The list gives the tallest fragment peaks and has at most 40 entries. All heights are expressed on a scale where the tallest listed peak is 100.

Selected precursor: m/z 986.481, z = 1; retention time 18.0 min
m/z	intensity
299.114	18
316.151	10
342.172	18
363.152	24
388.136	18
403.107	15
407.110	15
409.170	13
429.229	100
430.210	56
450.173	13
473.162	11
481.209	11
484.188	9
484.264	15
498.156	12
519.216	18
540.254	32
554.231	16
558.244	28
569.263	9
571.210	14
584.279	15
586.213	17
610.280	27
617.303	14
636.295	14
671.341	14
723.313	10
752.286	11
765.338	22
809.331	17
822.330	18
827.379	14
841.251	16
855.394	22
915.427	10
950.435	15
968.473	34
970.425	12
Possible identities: {"SEVNQPAEL": "95%"}
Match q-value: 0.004; Measured neutral mass: 985.474 Da; Residues whose order the peaks leave open: S1-V3, P6-E8
Fragment ions: y4 (429.229) | y6 (671.341) | b3 (316.151) | b4 (430.210) | b5 (558.244) | b8 (855.394) | b5-H2O (540.254) | precursor-H2O (968.473)

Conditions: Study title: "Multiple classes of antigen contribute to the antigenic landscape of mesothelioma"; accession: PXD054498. Species sampled: Homo sapiens. Experimental condition: material: pleural effusion cells; clinical group: epithelioid malignant pleural mesothelioma; extract: HLA class I peptides (W6/32 immunoprecipitation). Keep in mind that nobody digested this sample with a protease before measuring it. Measurements were performed with Bruker Daltonics timsTOF series as the instrument.